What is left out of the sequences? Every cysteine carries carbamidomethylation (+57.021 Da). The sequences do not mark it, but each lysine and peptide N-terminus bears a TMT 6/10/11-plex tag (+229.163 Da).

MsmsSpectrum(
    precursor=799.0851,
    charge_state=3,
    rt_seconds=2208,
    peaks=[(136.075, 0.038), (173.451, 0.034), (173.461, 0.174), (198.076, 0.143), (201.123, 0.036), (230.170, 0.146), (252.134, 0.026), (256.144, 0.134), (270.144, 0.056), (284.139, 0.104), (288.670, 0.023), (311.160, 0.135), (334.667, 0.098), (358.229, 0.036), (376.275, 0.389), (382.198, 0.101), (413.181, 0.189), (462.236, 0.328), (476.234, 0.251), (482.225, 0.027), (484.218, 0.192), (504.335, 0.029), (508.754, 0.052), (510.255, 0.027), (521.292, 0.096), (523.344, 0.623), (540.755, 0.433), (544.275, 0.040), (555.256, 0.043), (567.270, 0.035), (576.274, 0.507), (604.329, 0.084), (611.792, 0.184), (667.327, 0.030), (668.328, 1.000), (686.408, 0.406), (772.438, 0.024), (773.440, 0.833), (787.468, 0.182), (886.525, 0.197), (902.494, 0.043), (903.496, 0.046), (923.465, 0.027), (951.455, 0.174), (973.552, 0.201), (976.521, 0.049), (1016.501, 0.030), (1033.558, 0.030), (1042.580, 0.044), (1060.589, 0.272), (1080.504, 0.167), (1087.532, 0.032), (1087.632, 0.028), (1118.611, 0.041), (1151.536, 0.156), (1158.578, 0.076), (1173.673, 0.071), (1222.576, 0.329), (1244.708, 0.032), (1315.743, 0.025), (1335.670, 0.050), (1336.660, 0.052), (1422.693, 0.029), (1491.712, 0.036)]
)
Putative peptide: QYM(ox)PWEAALSSLSYFK (0.99)
Chemical formula: C107[13C]8H169N21[15N]2O30S
Precursor error: -0.0 ppm
Intensity explained: 66%
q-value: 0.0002
From protein: Aminopeptidase N (ANPEP, P15144)
Location: 691-706
Taxon: Homo sapiens
Assigned peaks: 136.075 is Imm-Y, 201.123 is int. LS, 230.170 is intact tag, 256.144 is int. PW-CO, 284.139 is int. PW, 358.229 is b1, 376.275 is y1, 413.181 is int. PWE, 484.218 is int. PWEA, 521.292 is b2, 523.344 is y2, 555.256 is int. PWEAA, 604.329 is b3-CH4SO, 668.328 is b3, 686.408 is y3, 773.440 is y4, 886.525 is y5, 923.465 is a5, 951.455 is b5, 973.552 is y6, 1016.501 is b6-CH4SO, 1042.580 is y7-H2O, 1060.589 is y7, 1080.504 is b6, 1151.536 is b7, 1158.578 is b8-CH4SO, 1173.673 is y8, 1222.576 is b8, 1244.708 is y9, 1315.743 is y10, 1335.670 is b9, 1422.693 is b10, 1491.712 is b11-H2O

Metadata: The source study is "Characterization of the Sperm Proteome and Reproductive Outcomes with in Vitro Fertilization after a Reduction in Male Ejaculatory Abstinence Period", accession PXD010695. The analysed material came from Homo sapiens. Proteolysis was carried out with trypsin. The peptide ions were fragmented by HCD; the mass spectrometer was Orbitrap Fusion.